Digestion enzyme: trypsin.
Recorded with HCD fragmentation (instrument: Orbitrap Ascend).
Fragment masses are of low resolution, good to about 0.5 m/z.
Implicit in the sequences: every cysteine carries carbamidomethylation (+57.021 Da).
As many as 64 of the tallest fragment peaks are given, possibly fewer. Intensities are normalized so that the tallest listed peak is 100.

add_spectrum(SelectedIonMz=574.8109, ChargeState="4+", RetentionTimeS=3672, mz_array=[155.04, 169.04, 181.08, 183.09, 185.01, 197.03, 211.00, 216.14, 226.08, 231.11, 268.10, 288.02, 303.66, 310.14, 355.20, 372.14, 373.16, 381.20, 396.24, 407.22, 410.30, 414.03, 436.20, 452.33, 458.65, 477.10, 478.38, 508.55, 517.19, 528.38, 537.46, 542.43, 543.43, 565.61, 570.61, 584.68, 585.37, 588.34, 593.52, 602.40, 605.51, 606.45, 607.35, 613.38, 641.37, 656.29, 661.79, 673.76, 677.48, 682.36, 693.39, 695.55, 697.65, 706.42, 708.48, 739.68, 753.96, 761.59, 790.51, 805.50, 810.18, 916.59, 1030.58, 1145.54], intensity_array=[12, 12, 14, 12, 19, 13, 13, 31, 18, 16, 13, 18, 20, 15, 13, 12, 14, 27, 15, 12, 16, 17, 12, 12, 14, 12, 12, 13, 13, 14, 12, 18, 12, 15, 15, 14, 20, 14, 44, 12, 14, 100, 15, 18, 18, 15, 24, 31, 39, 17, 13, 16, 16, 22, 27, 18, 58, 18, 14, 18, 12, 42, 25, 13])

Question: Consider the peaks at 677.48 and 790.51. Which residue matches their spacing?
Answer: The spacing of 113.03 matches leucine or isoleucine (L/I), whose residue mass is 113.08.

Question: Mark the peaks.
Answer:
y1+	155.04
y2+	226.08
y4+	410.30
b3+	414.03
b8++	452.33
b10++	537.46
b4+	542.43
prec-H2O++++	570.61
y6-H2O+	588.34
b11++	593.52
y6+	606.45
y6+ isotope	607.35
b5+	613.38
b12++	673.76
y7+	677.48
y13++	697.65
b13++	753.96
y8+	790.51

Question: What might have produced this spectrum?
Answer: EFHQAGK[Label:13C(6)15N(2)]PIGLCCIAPVLAAK[Label:13C(6)15N(2)]
Estimated probability: 0.99

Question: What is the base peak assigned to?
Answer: The ion y6+ gives the peak at m/z 606.45; it corresponds to the last 6 residues (PVLAAK), charge 1+.

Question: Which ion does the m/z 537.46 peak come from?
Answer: The peak at m/z 537.46 is assigned to b10++, which represents the first 10 residues (EFHQAGKPIG), charge 2+.

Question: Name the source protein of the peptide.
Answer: Glutamine amidotransferase-like class 1 domain-containing protein 3, mitochondrial (GATD3, P0DPI2), residues 165 to 185.

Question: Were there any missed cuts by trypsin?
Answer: Zero.